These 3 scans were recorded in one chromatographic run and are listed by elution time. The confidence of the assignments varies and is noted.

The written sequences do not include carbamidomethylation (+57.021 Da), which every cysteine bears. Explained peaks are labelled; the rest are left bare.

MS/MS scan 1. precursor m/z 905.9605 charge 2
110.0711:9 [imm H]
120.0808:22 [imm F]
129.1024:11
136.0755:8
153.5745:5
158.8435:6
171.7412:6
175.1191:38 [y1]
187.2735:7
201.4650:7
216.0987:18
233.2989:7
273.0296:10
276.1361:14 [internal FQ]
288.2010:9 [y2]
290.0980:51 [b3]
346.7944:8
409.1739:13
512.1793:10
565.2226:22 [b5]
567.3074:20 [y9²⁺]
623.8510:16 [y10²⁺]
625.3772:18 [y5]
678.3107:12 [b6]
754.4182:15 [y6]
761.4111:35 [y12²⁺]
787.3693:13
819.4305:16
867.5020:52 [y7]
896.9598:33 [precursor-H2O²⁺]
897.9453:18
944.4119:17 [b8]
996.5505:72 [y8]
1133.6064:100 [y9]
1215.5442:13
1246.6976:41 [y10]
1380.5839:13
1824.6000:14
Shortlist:
  SSDFQLHELQ[+0.9840]SHLLR: near certain
Cleavages seen: 9 of 14

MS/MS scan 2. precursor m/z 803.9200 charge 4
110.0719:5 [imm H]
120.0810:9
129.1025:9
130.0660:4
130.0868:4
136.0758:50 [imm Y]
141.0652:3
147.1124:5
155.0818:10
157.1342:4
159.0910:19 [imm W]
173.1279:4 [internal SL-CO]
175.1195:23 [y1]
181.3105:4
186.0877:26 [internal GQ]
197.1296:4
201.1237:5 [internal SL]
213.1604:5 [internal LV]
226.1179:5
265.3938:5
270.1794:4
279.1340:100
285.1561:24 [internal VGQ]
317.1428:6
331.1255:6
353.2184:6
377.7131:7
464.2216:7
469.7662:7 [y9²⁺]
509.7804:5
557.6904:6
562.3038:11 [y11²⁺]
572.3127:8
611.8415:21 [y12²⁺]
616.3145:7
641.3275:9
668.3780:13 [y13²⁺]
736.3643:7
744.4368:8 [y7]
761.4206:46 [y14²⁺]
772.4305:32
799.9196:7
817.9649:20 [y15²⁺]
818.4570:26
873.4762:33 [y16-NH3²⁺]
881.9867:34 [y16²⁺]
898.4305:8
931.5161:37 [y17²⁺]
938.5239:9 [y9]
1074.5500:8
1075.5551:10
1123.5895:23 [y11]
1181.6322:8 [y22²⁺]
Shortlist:
  VSTGASLYAGSNNQVQLWLVGQHGEAALGKR with an M+1 precursor: likely
  VSTGASLYAGSN[+0.9840]NQVQLWLVGQHGEAALGKR: long shot
  VSTGASLYAGSNN[+0.9840]QVQLWLVGQHGEAALGKR: long shot

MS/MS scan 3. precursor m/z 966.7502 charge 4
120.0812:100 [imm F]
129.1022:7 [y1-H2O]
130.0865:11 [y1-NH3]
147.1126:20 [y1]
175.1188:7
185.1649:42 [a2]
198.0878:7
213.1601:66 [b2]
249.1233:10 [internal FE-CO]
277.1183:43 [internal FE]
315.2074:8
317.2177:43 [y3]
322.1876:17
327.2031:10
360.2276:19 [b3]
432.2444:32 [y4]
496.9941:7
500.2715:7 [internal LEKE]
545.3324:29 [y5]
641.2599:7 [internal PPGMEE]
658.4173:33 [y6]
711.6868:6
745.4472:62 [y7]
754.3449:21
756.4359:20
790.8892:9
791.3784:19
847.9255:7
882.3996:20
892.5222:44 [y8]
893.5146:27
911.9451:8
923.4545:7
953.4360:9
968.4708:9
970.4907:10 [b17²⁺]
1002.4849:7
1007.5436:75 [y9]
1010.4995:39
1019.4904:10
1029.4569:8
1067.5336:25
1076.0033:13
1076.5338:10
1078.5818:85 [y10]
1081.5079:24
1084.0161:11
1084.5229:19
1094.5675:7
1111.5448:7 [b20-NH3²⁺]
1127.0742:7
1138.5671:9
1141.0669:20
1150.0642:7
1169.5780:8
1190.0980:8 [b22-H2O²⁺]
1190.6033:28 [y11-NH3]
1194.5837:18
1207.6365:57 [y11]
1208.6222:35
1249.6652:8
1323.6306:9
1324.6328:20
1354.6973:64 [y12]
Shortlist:
  LVFPPGMEELQAQLEKELEGGTLFEADFSLLDGIK: very likely
Cleavages seen: 14 of 34

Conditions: The specimen is from Homo sapiens. Protease used: trypsin. The peptide ions were fragmented by HCD.